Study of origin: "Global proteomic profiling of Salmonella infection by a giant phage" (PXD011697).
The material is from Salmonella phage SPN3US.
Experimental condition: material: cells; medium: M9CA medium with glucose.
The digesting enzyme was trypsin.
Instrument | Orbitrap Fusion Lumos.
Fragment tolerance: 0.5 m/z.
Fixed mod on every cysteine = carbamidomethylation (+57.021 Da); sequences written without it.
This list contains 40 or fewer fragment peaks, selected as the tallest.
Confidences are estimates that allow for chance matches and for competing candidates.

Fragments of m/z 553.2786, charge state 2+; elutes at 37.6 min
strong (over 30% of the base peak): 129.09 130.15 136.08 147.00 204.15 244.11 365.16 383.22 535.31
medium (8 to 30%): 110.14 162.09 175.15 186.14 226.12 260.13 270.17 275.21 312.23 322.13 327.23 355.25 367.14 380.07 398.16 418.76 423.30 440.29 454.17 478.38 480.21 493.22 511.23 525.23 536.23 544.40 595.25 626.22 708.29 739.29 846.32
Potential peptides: {"DGN[-17.0265]KLDLYGK": "fair"}
Observed mass: 1104.543 Da
Labelled peaks:
129.09 → y1-H2O
136.08 → imm. Y
147.00 → y1
186.14 → y2-H2O
204.15 → y2
270.17 → b3
367.14 → y3
380.07 → b4-H2O
398.16 → b4
418.76 → y7++
480.21 → y4
493.22 → b5-H2O
511.23 → b5
544.40 → precursor-H2O++
595.25 → y5
626.22 → b6
708.29 → y6
739.29 → b7